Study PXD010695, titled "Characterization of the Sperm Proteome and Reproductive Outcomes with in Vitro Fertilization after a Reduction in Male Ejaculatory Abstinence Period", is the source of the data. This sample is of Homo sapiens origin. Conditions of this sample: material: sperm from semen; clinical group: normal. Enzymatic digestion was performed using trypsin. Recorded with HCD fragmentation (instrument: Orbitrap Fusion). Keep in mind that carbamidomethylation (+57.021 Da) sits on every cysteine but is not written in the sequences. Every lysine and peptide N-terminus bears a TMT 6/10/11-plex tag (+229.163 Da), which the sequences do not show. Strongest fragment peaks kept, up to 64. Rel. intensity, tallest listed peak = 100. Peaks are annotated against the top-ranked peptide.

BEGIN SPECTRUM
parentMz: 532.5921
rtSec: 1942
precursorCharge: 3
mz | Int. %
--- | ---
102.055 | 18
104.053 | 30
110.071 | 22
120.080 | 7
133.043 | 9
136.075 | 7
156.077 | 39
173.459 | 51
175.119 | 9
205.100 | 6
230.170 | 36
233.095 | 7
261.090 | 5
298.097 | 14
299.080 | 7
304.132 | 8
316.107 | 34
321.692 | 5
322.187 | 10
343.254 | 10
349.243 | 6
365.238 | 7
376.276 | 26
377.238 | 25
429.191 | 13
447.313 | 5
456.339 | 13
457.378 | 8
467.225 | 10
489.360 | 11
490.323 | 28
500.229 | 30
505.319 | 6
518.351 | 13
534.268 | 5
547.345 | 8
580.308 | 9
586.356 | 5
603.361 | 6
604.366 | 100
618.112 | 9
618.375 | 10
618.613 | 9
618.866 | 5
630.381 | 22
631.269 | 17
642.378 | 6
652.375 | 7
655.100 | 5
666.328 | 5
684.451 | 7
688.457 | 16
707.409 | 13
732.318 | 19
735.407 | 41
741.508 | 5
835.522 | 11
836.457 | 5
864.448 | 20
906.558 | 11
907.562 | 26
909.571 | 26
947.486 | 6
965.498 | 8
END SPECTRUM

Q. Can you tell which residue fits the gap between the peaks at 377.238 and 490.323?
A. Spacing 113.085 -> leucine or isoleucine (L/I), residue mass 113.084.

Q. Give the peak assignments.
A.
156.077 y1 +H
316.107 y2 +C
429.191 y3 +L
500.229 y4 +A
631.269 y5 +M
732.318 y6 +T
377.238 b1 +F
490.323 b2 +L
604.366 b3 +N
735.407 b4 +M
864.448 b5 +E
965.498 b6 +T
298.097 y2-H2O
586.356 b3-H2O
947.486 b6-H2O
349.243 a1
707.409 a4
836.457 a5
205.100 internal TM-CO
233.095 internal TM
261.090 internal ME
304.132 internal TMA
102.055 imm. E
104.053 imm. M
110.071 imm. H
120.080 imm. F
133.043 imm. C(cam)
230.170 tag ion

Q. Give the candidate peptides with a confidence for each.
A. FLNMETMALCH
Assignment confidence: 99%

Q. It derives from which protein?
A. Calcineurin B homologous protein 3 (TESC, Q96BS2), residues 204 to 214.